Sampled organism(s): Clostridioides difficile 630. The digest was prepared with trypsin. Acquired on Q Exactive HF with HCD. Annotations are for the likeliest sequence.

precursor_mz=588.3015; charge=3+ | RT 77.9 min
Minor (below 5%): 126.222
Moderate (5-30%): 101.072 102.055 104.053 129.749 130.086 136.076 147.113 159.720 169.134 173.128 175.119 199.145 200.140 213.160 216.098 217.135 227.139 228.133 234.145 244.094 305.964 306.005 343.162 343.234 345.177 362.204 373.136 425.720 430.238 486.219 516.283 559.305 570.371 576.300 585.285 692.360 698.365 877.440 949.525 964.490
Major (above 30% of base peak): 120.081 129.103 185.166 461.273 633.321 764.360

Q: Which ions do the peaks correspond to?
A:
| m/z | ion |
|---|---|
| 147.11 | y1 +K |
| 234.15 | y2 +S |
| 362.20 | y3 +Q |
| 461.27 | y4 +V |
| 576.30 | y5 +D |
| 633.32 | y6 +G |
| 764.36 | y7 +M |
| 877.44 | y8 +L |
| 213.16 | b2 +IV |
| 585.29 | b5 +NEE |
| 698.37 | b6 +L |
| 129.10 | y1-H2O |
| 130.09 | y1-NH3 |
| 345.18 | y3-NH3 |
| 185.17 | a2 |
| 200.14 | VQ-CO internal |
| 216.10 | QS internal |
| 228.13 | VQ internal |
| 244.09 | NE internal |
| 343.16 | VNE internal |
| 373.14 | NEE internal |
| 486.22 | NEEL internal |
| 101.07 | imm(Q) |
| 102.06 | imm(E) |
| 104.05 | imm(M) |

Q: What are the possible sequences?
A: IVNEELTSLMGDVQSK 99%

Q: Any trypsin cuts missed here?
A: None.

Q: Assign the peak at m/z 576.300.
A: m/z 576.300 is y5: the last 5 residues (DVQSK), charge 1+.